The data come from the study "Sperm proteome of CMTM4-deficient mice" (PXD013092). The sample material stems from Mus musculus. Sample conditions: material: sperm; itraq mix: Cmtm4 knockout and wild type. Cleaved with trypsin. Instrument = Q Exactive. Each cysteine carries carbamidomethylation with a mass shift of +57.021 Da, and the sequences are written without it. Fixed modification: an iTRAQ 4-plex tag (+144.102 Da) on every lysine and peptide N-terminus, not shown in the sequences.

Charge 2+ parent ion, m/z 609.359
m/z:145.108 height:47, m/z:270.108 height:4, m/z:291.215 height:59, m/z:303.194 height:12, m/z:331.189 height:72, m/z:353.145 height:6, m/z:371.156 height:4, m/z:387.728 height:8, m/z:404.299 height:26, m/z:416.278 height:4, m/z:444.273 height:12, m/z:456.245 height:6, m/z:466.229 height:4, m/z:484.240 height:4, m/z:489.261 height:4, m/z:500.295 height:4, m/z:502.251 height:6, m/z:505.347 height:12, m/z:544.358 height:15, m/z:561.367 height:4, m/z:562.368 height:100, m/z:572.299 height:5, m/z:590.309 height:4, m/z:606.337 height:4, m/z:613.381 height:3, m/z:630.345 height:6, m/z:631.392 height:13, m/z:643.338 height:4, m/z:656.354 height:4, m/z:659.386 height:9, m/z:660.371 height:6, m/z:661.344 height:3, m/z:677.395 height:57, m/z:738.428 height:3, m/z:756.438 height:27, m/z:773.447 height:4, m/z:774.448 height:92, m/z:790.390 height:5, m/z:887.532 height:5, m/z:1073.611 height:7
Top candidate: WLPN[Deamidated]GTLK [99%]
Modified residues: deamidation on N4
Chemical formula: C52[13C]6H92N12[15N]2O14
Monoisotopic mass: 1216.7059 Da
Explained intensity: 86%
Residues the ladder does not order: none
Assignments:
m/z:145.108 height:47 ion:cleaved tag, m/z:270.108 height:4 ion:int(PN[Deamidated]G), m/z:291.215 height:59 ion:y1, m/z:303.194 height:12 ion:a1, m/z:331.189 height:72 ion:b1, m/z:353.145 height:6 ion:?, m/z:371.156 height:4 ion:int(PN[Deamidated]GT), m/z:387.728 height:8 ion:y6^2+, m/z:404.299 height:26 ion:y2, m/z:416.278 height:4 ion:a2, m/z:444.273 height:12 ion:b2, m/z:456.245 height:6 ion:?, m/z:466.229 height:4 ion:?, m/z:484.240 height:4 ion:int(PN[Deamidated]GTL), m/z:489.261 height:4 ion:?, m/z:500.295 height:4 ion:?, m/z:502.251 height:6 ion:?, m/z:505.347 height:12 ion:y3, m/z:544.358 height:15 ion:y4-H2O, m/z:561.367 height:4 ion:?, m/z:562.368 height:100 ion:y4, m/z:572.299 height:5 ion:?, m/z:590.309 height:4 ion:?, m/z:606.337 height:4 ion:?, m/z:613.381 height:3 ion:?, m/z:630.345 height:6 ion:?, m/z:631.392 height:13 ion:?, m/z:643.338 height:4 ion:?, m/z:656.354 height:4 ion:b4, m/z:659.386 height:9 ion:y5-H2O, m/z:660.371 height:6 ion:y5-NH3, m/z:661.344 height:3 ion:?, m/z:677.395 height:57 ion:y5, m/z:738.428 height:3 ion:?, m/z:756.438 height:27 ion:y6-H2O, m/z:773.447 height:4 ion:?, m/z:774.448 height:92 ion:y6, m/z:790.390 height:5 ion:?, m/z:887.532 height:5 ion:y7, m/z:1073.611 height:7 ion:?